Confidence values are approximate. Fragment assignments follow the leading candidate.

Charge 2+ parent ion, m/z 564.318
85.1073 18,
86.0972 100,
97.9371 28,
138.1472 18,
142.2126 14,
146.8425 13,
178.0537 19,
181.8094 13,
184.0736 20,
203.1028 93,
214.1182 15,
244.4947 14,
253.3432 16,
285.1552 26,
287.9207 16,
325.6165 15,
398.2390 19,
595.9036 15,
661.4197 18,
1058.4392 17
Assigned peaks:
86.10  immonium L/I
203.10  y2
214.12  b2
285.16  b3
398.24  b4
Peptide candidates:
#1 (carb)-GIAIATLIEPS 40%

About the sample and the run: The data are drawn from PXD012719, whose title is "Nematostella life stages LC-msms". The sample was obtained from Nematostella vectensis. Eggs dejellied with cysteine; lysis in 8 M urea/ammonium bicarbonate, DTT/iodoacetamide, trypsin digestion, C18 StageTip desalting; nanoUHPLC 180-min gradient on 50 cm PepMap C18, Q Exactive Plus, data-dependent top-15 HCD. Proteolytic enzyme: trypsin. Fragment peaks have been charge-reduced to 1+ wherever their charge could be determined.